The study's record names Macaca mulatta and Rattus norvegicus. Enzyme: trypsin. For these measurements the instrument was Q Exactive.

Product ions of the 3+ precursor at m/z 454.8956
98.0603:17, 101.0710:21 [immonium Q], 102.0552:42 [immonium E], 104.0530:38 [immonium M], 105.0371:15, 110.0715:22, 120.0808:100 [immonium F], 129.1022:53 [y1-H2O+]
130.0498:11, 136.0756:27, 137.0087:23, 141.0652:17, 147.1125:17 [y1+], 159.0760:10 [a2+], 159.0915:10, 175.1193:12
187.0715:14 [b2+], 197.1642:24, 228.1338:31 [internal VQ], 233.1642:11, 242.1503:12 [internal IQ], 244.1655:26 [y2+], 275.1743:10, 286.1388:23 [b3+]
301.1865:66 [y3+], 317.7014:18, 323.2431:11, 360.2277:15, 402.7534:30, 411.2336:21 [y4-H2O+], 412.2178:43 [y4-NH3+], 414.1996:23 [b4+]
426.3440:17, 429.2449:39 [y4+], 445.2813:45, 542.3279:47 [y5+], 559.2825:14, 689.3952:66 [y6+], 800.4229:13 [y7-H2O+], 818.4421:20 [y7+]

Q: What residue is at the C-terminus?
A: That is lysine (K).

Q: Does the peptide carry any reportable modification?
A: No, nothing to report.

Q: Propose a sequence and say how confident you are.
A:
1. ADVQMEFIQGPK (0.99)

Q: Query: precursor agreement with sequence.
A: The calculated m/z equals 454.8956; accordingly, the error equals 0.0 ppm.

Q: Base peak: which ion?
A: mz=120.0808; ion=immonium F; description=the immonium ion of phenylalanine